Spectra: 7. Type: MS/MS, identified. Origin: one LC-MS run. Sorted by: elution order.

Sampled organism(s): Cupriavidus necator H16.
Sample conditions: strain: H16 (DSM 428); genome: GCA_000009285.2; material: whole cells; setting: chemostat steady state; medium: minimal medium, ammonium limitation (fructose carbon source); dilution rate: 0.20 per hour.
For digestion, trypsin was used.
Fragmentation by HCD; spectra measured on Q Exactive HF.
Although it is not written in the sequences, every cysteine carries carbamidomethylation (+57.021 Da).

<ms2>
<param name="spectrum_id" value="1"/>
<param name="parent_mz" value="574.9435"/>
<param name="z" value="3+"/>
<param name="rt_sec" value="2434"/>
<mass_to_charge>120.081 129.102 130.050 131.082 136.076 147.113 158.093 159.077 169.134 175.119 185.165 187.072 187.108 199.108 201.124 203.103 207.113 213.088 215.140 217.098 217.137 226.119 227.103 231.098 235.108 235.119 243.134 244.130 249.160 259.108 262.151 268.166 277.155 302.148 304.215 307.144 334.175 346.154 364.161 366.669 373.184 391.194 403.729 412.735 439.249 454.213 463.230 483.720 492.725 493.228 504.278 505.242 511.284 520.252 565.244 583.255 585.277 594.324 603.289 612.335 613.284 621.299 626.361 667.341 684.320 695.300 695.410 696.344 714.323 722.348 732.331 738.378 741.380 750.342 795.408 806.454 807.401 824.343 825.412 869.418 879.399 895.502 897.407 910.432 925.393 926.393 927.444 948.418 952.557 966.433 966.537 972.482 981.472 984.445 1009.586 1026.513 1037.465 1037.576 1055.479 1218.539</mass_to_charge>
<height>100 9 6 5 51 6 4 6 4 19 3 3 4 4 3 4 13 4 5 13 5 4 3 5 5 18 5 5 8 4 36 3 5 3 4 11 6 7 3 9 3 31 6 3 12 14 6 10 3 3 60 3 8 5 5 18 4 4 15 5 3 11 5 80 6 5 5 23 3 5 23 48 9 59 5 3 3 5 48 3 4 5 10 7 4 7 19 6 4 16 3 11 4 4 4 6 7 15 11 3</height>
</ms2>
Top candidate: HPEVGTEFSAYLESR as its M+1 isotope, 99%
Protein match: UTP--glucose-1-phosphate uridylyltransferase (galU, Q0K840); Protein positions: 274-288
Annotation:
120.081,imm. F
667.341,y5
504.278,y4
750.342,b7
136.076,imm. Y
738.378,y6
825.412,y7
262.151,y2
391.194,y3
732.331,b7-H2O
175.119,y1
235.119,b2
966.433,b9-H2O
603.289,b6-H2O
217.098,internal FS-H2O
207.113,internal FS-CO
1055.479,b10
972.482,y8
621.299,b6
483.720,b9-H2O^2+
897.407,b8
366.669,b7-H2O^2+
249.160,internal YL-CO
1037.465,b10-H2O
346.154,b3-H2O
159.077,internal GT
463.230,b4
334.175,y5^2+
520.252,b5
235.108,internal FS
243.134,internal LE
277.155,internal YL
131.082,internal GT-CO
722.348,a7
244.130,y4-NH3^2+
215.140,internal LE-CO
231.098,internal TE
158.093,y1-NH3
203.103,internal TE-CO
879.399,b8-H2O
984.445,b9
213.088,internal TE-H2O
199.108,internal PE-CO
493.228,internal YLES
227.103,internal PE
807.401,y7-H2O
1218.539,b11
613.284,internal PEVGTE
492.725,b9^2+
302.148,b6-H2O^2+
373.184,y3-H2O
364.161,b3
869.418,a8

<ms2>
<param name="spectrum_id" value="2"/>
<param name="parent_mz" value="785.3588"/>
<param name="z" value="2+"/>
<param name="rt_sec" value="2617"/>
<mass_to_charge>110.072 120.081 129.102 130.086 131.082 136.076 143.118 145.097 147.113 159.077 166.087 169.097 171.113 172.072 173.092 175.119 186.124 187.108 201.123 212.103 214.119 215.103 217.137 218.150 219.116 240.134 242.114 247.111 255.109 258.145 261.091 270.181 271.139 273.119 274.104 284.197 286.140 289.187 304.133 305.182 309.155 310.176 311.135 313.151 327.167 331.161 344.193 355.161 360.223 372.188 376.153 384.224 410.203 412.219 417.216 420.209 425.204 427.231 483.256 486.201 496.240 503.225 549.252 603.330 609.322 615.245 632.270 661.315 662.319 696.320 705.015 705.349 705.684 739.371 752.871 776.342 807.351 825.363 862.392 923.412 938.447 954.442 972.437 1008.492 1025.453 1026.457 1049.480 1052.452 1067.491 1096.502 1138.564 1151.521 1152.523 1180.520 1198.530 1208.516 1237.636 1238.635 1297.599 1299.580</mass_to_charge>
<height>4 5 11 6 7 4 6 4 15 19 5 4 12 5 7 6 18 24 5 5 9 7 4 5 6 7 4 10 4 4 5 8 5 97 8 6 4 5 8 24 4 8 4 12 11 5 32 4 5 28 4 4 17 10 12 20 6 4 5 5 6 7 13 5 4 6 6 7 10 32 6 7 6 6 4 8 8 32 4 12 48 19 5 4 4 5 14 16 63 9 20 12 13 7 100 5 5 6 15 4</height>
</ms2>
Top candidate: TGNVMELEFEN[Deamidated]GTK, 99%
Mass error: +0.1 ppm; Protein match: Iron-sulfur cluster assembly protein CyaY (cyaY, Q0K661); Protein positions: 40-53
Annotation:
1198.530,y10
273.119,b3
1067.491,y9
938.447,y8
825.363,y7
344.193,a4
696.320,y6
372.188,b4
305.182,y3
420.209,y4
159.077,b2
186.124,internal NV-CO
147.113,y1
1297.599,y11
1049.480,y9-H2O
549.252,y5
129.102,y1-H2O
214.119,internal NV
274.104,internal N[Deamidated]GT
807.351,y7-H2O
131.082,a2
503.225,b5
1180.520,y10-H2O
615.245,b6-NH3
632.270,b6
130.086,y1-NH3
172.072,internal GN
486.201,b5-NH3
261.091,internal ME
120.081,imm. F
271.139,internal GNV
355.161,b4-NH3
255.109,b3-H2O

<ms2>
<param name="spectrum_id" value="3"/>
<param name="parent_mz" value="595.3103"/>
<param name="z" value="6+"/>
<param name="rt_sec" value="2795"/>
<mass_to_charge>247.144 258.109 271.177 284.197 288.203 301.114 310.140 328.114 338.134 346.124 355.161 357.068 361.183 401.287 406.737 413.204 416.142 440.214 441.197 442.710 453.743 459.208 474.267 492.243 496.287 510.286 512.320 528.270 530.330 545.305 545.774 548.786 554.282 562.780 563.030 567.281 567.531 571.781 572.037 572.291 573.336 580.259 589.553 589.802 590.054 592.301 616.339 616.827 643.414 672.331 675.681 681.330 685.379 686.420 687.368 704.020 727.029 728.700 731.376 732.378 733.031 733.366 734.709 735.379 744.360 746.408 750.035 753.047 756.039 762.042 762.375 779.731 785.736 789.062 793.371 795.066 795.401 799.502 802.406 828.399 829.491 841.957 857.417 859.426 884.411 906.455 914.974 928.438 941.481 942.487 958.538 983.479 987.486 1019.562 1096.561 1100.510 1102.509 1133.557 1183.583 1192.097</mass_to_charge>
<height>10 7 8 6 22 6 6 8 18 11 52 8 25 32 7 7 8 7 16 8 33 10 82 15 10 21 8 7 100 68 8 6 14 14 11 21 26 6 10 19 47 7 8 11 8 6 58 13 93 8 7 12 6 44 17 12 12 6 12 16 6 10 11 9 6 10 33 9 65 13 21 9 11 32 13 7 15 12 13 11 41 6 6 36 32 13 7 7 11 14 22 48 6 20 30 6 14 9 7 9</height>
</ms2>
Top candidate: IREIHEQIPDTHLVM[Oxidation]HGSSSVPQEWLEIIR as its M+1 isotope, 99%
Annotation:
530.330,y4
643.414,y5
355.161,internal PQE
829.491,y6
453.743,b7^2+
401.287,y3
958.538,y7
288.203,y2
510.286,b8^2+
762.375,b20^3+ isotope
1019.562,b8
795.401,b21^3+ isotope
762.042,b20^3+
906.455,b15-NH3^2+
704.020,b18^3+
733.366,b19^3+ isotope
735.379,b12^2+
1133.557,b20-H2O^2+
1192.097,b21^2+
271.177,y2-NH3
512.320,b4
406.737,y6-NH3^2+
1183.583,b21-NH3^2+
795.066,b21^3+
914.974,b15^2+
592.301,prec-NH3^6+
685.379,y11^2+
733.031,b19^3+

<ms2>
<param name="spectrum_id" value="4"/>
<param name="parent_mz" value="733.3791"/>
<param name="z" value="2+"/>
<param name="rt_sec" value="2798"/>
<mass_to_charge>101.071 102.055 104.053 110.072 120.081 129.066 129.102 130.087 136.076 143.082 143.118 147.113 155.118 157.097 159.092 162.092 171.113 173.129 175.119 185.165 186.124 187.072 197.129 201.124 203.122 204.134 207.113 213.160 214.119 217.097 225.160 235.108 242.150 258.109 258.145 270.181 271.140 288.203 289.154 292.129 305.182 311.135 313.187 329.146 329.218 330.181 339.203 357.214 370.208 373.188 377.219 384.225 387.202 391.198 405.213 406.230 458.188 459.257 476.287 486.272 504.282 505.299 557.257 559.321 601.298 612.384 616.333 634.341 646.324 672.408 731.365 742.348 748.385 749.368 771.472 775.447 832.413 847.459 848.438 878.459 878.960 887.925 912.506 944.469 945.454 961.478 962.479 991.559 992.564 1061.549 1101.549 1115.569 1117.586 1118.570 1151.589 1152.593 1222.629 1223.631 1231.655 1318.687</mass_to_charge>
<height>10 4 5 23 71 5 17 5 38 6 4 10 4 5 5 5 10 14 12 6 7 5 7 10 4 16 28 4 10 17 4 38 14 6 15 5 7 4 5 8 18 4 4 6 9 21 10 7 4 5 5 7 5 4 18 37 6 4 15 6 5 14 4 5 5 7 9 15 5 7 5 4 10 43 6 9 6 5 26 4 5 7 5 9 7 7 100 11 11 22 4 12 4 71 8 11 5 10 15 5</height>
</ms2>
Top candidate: FSLGVNVN[Deamidated]EVTTGK, 98%
Mass error: -1.6 ppm; Protein match: Dihydrolipoyl dehydrogenase (odhL, P52992); Protein positions: 240-253
Annotation:
962.479,y9
120.081,imm. F
1118.570,y11
749.368,y7
235.108,b2
406.230,y4
207.113,a2
848.438,y8
1061.549,y10
330.181,b3-H2O
405.213,b4
305.182,y3
217.097,b2-H2O
129.102,y1-H2O
204.134,y2
258.145,internal SLG
476.287,a5
634.341,y6
1231.655,y12
505.299,y5
173.129,internal SL-CO
214.119,internal VN
201.124,internal SL
171.113,internal LG
147.113,y1
616.333,y12^2+
944.469,y9-H2O
945.454,y9-NH3
357.214,internal SLGV
384.225,internal LGVN
186.124,y2-H2O
271.140,internal GVN
458.188,internal NVN[Deamidated]E
832.413,b8
486.272,b5-H2O
329.146,internal NVN[Deamidated]
504.282,b5
377.219,a4
130.087,y1-NH3
157.097,internal GV
601.298,b6-NH3
270.181,internal LGV
1318.687,y13
387.202,b4-H2O
731.365,y7-H2O
313.187,internal VNV
143.118,internal LG-CO
370.208,internal GVNV
102.055,imm. E
1101.549,y11-NH3

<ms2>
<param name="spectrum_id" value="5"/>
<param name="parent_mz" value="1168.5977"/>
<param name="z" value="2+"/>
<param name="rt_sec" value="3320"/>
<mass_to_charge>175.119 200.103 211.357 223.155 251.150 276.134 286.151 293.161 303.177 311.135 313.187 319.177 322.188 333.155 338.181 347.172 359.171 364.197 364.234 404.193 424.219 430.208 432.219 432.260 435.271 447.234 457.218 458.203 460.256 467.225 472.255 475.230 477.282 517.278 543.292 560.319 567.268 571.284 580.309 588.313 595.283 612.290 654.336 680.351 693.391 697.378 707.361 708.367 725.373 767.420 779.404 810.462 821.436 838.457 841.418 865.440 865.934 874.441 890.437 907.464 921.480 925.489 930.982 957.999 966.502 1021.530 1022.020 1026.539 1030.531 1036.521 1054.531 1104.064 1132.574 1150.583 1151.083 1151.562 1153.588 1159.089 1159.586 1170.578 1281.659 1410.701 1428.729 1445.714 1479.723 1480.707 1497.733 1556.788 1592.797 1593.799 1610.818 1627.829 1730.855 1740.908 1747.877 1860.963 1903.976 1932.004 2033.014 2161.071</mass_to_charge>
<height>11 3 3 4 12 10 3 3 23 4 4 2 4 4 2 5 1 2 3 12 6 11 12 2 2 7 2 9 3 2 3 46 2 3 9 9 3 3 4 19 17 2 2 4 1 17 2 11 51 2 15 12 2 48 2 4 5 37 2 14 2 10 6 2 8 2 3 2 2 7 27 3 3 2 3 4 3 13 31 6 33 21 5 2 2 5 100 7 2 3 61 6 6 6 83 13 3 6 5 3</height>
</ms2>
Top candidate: AGFQAIHLSEINFQALYEQR as its M+1 isotope, 99%
Protein match: Protein-export protein SecB (secB, Q0KET5); Protein positions: 125-144
Annotation:
1497.733,y12
1747.877,y14
1610.818,y13
725.373,b7
838.457,b8
475.230,b5
874.441,y14^2+
1281.659,b12
1159.586,prec-NH3^2+
1054.531,b10
303.177,y2
1410.701,y11
588.313,b6
697.378,a7
595.283,y4
779.404,y6
907.464,y7
1159.089,prec-H2O^2+
1860.963,y15
810.462,a8
404.193,b4
251.150,internal IH
432.219,y3
708.367,y5
175.119,y1
925.489,b9
276.134,b3
560.319,a6
458.203,b5-NH3
966.502,y16^2+
1556.788,b14
447.234,a5
1036.521,b10-H2O
1730.855,y14-NH3
1740.908,b16
930.982,y15^2+
1932.004,y16
1627.829,b15
865.934,y14-NH3^2+
1428.729,b13
2033.014,b18
1480.707,y12-NH3
347.172,internal FQA
223.155,internal IH-CO
322.188,internal AIH
313.187,internal QAI
333.155,internal GFQ
865.440,y14-H2O^2+
1903.976,b17
1022.020,y17-NH3^2+
571.284,b6-NH3
200.103,internal QA
286.151,y2-NH3
364.234,internal IHL
1593.799,y13-NH3
1132.574,y19^2+
1104.064,y18^2+
460.256,internal FQAI
2161.071,b19
467.225,internal HLSE
1021.530,y17-H2O^2+
457.218,b5-H2O
1026.539,a10
1030.531,y17^2+
435.271,internal AIHL
890.437,y7-NH3
821.436,b8-NH3
1592.797,y13-H2O
1150.583,b11-NH3
338.181,internal HLS
1479.723,y12-H2O
707.361,b7-H2O

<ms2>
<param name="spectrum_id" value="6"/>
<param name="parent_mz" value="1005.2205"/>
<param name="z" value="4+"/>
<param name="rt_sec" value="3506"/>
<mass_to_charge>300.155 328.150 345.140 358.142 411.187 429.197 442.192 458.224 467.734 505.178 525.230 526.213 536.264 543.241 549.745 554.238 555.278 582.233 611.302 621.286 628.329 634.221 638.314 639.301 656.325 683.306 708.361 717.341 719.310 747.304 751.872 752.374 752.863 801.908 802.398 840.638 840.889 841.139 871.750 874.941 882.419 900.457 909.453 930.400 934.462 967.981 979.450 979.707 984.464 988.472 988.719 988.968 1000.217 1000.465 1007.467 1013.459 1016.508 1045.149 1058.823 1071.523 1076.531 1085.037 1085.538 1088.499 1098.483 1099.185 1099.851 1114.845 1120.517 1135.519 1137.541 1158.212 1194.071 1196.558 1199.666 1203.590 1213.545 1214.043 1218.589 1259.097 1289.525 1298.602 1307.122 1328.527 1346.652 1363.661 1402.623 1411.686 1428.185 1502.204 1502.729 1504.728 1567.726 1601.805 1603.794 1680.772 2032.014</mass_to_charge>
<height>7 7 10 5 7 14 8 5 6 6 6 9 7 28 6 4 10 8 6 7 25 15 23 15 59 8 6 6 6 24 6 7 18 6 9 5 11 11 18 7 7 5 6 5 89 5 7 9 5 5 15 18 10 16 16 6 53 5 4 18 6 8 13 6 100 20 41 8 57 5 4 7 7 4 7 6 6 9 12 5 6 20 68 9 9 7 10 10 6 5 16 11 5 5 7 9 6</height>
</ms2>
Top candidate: TPTENLPEMM[Oxidation]ELPESMHPWFVGVQFHPEFTSTPR as its M+3 isotope, 90%; alternatively TPTENLPEM[Oxidation]MELPESMHPWFVGVQFHPEFTSTPR as its M+3 isotope, 10%
Localization is not certain.
Protein match: CTP synthase (pyrG, Q0KCE5); Protein positions: 495-528
Annotation under the best match:
934.462,y8
1307.122,y22^2+
656.325,b6
1120.517,y28^3+
1016.508,y17^2+
543.241,b5
628.329,a6
747.304,internal PEMM[Oxidation]EL
638.314,b6-H2O
1298.602,y22-NH3^2+
871.750,y22^3+
1071.523,y9
988.968,prec-CH4SO^4+ 2nd isotope
1502.729,y13
1000.465,prec-NH3^4+ isotope
639.301,b6-NH3
634.221,internal PEMM[Oxidation]E
988.719,prec-CH4SO^4+ isotope
429.197,b4
1085.538,y18^2+ isotope
1218.589,y10
1402.623,b12
345.140,internal TEN
555.278,internal PTENL
1000.217,prec-NH3^4+
526.213,b5-NH3
1346.652,y11
1085.037,y18^2+
582.233,internal PESMH
442.192,internal PTEN
328.150,internal PTE
536.264,y9^2+
411.187,b4-H2O
1363.661,y23^2+
752.374,y13^2+ isotope
1158.212,y29^3+
882.419,b8
1194.071,y20^2+
874.941,y15^2+
300.155,b3
505.178,internal PEMM[Oxidation]
467.734,y8^2+
751.872,y13^2+
1013.459,b9
2032.014,y17
525.230,b5-H2O
1428.185,y24^2+
1076.531,y18-NH3^2+
708.361,y6
967.981,y16^2+
358.142,internal PEM
988.472,prec-CH4SO^4+
1045.149,y26^3+
458.224,internal TENL
1601.805,y14

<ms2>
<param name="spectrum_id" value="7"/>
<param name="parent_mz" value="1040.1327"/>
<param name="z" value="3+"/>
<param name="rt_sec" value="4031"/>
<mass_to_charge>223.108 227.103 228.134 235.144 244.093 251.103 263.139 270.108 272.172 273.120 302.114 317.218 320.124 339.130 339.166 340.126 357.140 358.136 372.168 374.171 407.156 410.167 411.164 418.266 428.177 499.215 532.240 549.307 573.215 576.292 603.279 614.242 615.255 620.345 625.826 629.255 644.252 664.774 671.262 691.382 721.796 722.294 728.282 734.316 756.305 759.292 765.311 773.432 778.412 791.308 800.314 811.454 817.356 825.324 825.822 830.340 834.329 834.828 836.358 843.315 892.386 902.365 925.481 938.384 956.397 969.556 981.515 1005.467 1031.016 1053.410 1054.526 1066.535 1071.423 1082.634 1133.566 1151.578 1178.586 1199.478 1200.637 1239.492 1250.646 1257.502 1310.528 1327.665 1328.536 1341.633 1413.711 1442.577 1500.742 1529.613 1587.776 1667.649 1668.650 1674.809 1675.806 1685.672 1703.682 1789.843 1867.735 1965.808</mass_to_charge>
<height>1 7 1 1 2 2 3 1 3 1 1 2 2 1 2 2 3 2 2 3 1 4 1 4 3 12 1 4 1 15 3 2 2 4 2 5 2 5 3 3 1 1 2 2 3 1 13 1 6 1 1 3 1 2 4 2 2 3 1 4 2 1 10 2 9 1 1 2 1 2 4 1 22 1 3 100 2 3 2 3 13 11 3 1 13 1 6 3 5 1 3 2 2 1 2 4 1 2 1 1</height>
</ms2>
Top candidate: DPGSAAN[Deamidated]GGDLDWANSSSYVPEFSAAMTGLK as its M+2 isotope, 90%
Protein match: peptidylprolyl isomerase (H16_A1514, Q0KBH5); Protein positions: 167-197
Annotation:
1151.578,y11
1071.423,b12
576.292,y11^2+
1250.646,y12
1328.536,b14
499.215,b6
1257.502,b13
925.481,y9
956.397,b11
227.103,internal PE
1413.711,y13
778.412,y8
1500.742,y14
620.345,y6
549.307,y5
1054.526,y10
1685.672,b18-H2O
418.266,y4
410.167,b5-H2O
843.315,b10
1133.566,y11-H2O
428.177,b5
374.171,internal PEF
1587.776,y15
691.382,y7
263.139,internal YV
603.279,internal PEFSAA
357.140,b4
1310.528,b14-H2O
671.262,b8
1239.492,b13-H2O
1442.577,b15
1053.410,b12-H2O
614.242,b7
317.218,y3
251.103,internal SY
244.093,internal AN[Deamidated]G
728.282,b9
1675.806,y16 isotope
372.168,internal WAN
625.826,y12^2+
938.384,b11-H2O
223.108,internal SY-CO
273.120,internal ANS
1674.809,y16
1529.613,b16
302.114,internal DW
339.130,b4-H2O
235.144,internal YV-CO
270.108,b3
1703.682,b18
1965.808,b20
532.240,internal PEFSA